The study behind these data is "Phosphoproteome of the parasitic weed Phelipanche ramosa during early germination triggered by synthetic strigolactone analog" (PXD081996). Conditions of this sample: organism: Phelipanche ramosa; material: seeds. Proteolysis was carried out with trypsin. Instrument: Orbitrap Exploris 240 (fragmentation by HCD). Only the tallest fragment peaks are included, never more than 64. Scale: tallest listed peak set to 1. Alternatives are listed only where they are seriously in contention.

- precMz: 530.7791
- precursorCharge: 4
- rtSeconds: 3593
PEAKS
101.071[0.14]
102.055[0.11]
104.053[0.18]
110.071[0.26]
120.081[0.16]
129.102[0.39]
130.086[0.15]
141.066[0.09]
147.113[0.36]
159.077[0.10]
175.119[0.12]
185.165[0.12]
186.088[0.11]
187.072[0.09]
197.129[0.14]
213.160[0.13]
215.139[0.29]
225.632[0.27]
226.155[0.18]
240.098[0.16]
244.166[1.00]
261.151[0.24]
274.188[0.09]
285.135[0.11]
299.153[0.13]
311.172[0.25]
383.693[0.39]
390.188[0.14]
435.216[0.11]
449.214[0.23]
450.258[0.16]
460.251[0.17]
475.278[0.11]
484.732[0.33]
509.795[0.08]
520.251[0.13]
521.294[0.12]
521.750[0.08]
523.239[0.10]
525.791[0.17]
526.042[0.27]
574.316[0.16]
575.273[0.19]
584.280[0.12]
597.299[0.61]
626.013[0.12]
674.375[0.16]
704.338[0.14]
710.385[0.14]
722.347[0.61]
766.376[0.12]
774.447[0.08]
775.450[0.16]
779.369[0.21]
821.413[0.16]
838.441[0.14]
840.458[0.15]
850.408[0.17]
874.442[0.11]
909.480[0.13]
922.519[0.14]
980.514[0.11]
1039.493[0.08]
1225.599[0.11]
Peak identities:
mz,ion
147.113,y1
244.166,y2
840.458,y7
450.258,b4
225.632,b4²⁺
521.294,b5
261.151,b5²⁺
766.376,b8
383.693,b8²⁺
449.214,b9²⁺
484.732,b10²⁺
1039.493,b11
520.251,b11²⁺
584.280,b12²⁺
129.102,y1-H2O
130.086,y1-NH3
226.155,y2-H2O
575.273,b12-H2O²⁺
597.299,internal PIRDD
101.071,immonium Q
104.053,immonium M
110.071,immonium H
Candidate: RGVHAMGGMAAQIPIRDDPK
Confidence: 99%
Modified residues: none; Elemental formula: C89H150N30O26S2; Theoretical neutral mass: 2119.0779 Da; Bond coverage: 10 of 19; Observed mass: 2119.087 Da; Residues the ladder does not order: R1-H4, M6-G8, P14-D18